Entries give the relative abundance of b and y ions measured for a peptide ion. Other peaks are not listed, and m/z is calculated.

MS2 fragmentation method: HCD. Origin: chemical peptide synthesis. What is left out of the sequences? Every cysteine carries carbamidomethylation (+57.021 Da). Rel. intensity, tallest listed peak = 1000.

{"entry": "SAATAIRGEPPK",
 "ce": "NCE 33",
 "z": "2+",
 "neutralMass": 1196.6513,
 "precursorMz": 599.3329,
 "data": [
  {"mz": 147.113, "int": 57, "ion": "y1"},
  {"mz": 159.076, "int": 245, "ion": "b2"},
  {"mz": 230.114, "int": 132, "ion": "b3"},
  {"mz": 244.166, "int": 302, "ion": "y2"},
  {"mz": 331.161, "int": 57, "ion": "b4"},
  {"mz": 341.218, "int": 924, "ion": "y3"},
  {"mz": 402.198, "int": 38, "ion": "b5"},
  {"mz": 429.227, "int": 57, "ion": "b9^2+"},
  {"mz": 477.754, "int": 57, "ion": "b10^2+"},
  {"mz": 484.780, "int": 76, "ion": "y9^2+"},
  {"mz": 520.298, "int": 208, "ion": "y10^2+"},
  {"mz": 527.282, "int": 57, "ion": "y5"},
  {"mz": 555.817, "int": 57, "ion": "y11^2+"},
  {"mz": 671.383, "int": 38, "ion": "b7"},
  {"mz": 683.383, "int": 57, "ion": "y6"},
  {"mz": 728.405, "int": 19, "ion": "b8"},
  {"mz": 796.468, "int": 94, "ion": "y7"},
  {"mz": 857.448, "int": 1000, "ion": "b9"},
  {"mz": 867.505, "int": 132, "ion": "y8"},
  {"mz": 954.500, "int": 132, "ion": "b10"},
  {"mz": 968.552, "int": 151, "ion": "y9"},
  {"mz": 1039.589, "int": 132, "ion": "y10"}
]}

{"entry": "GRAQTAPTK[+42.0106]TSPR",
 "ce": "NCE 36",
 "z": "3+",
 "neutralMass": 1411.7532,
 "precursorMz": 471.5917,
 "data": [
  {"mz": 175.119, "int": 110, "ion": "y1"},
  {"mz": 214.130, "int": 80, "ion": "b2"},
  {"mz": 257.640, "int": 70, "ion": "b5^2+"},
  {"mz": 272.172, "int": 190, "ion": "y2"},
  {"mz": 285.167, "int": 50, "ion": "b3"},
  {"mz": 293.159, "int": 20, "ion": "b6^2+"},
  {"mz": 359.204, "int": 270, "ion": "y3"},
  {"mz": 366.206, "int": 20, "ion": "y6^2+"},
  {"mz": 413.226, "int": 240, "ion": "b4"},
  {"mz": 414.732, "int": 310, "ion": "y7^2+"},
  {"mz": 460.251, "int": 790, "ion": "y4"},
  {"mz": 514.273, "int": 620, "ion": "b5"},
  {"mz": 585.310, "int": 650, "ion": "b6"},
  {"mz": 630.357, "int": 460, "ion": "y5"},
  {"mz": 731.405, "int": 560, "ion": "y6"},
  {"mz": 783.411, "int": 90, "ion": "b8"},
  {"mz": 828.457, "int": 1000, "ion": "y7"}
]}

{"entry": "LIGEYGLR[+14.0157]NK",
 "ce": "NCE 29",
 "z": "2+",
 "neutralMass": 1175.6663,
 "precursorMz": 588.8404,
 "data": [
  {"mz": 147.113, "int": 10, "ion": "y1"},
  {"mz": 227.175, "int": 210, "ion": "b2"},
  {"mz": 261.156, "int": 20, "ion": "y2"},
  {"mz": 284.197, "int": 70, "ion": "b3"},
  {"mz": 382.724, "int": 60, "ion": "y6^2+"},
  {"mz": 413.239, "int": 50, "ion": "b4"},
  {"mz": 431.272, "int": 30, "ion": "y3"},
  {"mz": 447.246, "int": 40, "ion": "y7^2+"},
  {"mz": 475.756, "int": 530, "ion": "y8^2+"},
  {"mz": 532.298, "int": 330, "ion": "y9^2+"},
  {"mz": 544.357, "int": 30, "ion": "y4"},
  {"mz": 601.378, "int": 200, "ion": "y5"},
  {"mz": 764.441, "int": 270, "ion": "y6"},
  {"mz": 893.484, "int": 70, "ion": "y7"},
  {"mz": 916.525, "int": 10, "ion": "b8"},
  {"mz": 950.505, "int": 1000, "ion": "y8"},
  {"mz": 1063.589, "int": 50, "ion": "y9"}
]}

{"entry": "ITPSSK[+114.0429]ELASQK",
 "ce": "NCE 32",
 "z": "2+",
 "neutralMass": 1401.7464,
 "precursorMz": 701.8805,
 "data": [
  {"mz": 147.113, "int": 30, "ion": "y1"},
  {"mz": 215.139, "int": 80, "ion": "b2"},
  {"mz": 275.171, "int": 20, "ion": "y2"},
  {"mz": 362.203, "int": 60, "ion": "y3"},
  {"mz": 433.241, "int": 50, "ion": "y4"},
  {"mz": 502.772, "int": 10, "ion": "y8^2+"},
  {"mz": 594.815, "int": 1000, "ion": "y10^2+"},
  {"mz": 645.338, "int": 110, "ion": "y11^2+"},
  {"mz": 675.367, "int": 40, "ion": "y6"},
  {"mz": 917.505, "int": 30, "ion": "y7"},
  {"mz": 1004.537, "int": 80, "ion": "y8"},
  {"mz": 1091.569, "int": 90, "ion": "y9"},
  {"mz": 1188.622, "int": 240, "ion": "y10"}
]}

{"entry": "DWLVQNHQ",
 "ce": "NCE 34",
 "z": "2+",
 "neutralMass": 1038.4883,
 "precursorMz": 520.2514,
 "data": [
  {"mz": 147.076, "int": 420, "ion": "y1"},
  {"mz": 284.135, "int": 360, "ion": "y2"},
  {"mz": 302.114, "int": 1000, "ion": "b2"},
  {"mz": 398.178, "int": 220, "ion": "y3"},
  {"mz": 415.198, "int": 140, "ion": "b3"},
  {"mz": 526.237, "int": 250, "ion": "y4"},
  {"mz": 625.305, "int": 600, "ion": "y5"},
  {"mz": 738.389, "int": 610, "ion": "y6"}
]}

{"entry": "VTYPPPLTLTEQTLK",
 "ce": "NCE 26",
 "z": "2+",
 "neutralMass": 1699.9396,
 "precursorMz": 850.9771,
 "data": [
  {"mz": 461.239, "int": 20, "ion": "b4"},
  {"mz": 572.335, "int": 20, "ion": "y10^2+"},
  {"mz": 620.861, "int": 90, "ion": "y11^2+"},
  {"mz": 669.387, "int": 1000, "ion": "y12^2+"},
  {"mz": 750.919, "int": 150, "ion": "y13^2+"},
  {"mz": 1143.662, "int": 30, "ion": "y10"},
  {"mz": 1240.715, "int": 90, "ion": "y11"},
  {"mz": 1337.767, "int": 80, "ion": "y12"}
]}

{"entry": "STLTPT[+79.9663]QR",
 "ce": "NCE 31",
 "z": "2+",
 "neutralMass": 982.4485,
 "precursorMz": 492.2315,
 "data": [
  {"mz": 175.119, "int": 400, "ion": "y1"},
  {"mz": 189.087, "int": 1000, "ion": "b2"},
  {"mz": 291.126, "int": 570, "ion": "y4^2+"},
  {"mz": 302.171, "int": 230, "ion": "b3"},
  {"mz": 303.178, "int": 670, "ion": "y2"},
  {"mz": 341.650, "int": 120, "ion": "y5^2+"},
  {"mz": 398.192, "int": 130, "ion": "y6^2+"},
  {"mz": 403.219, "int": 340, "ion": "b4"},
  {"mz": 484.192, "int": 120, "ion": "y3"},
  {"mz": 581.244, "int": 820, "ion": "y4"},
  {"mz": 682.292, "int": 750, "ion": "y5"},
  {"mz": 795.376, "int": 490, "ion": "y6"}
]}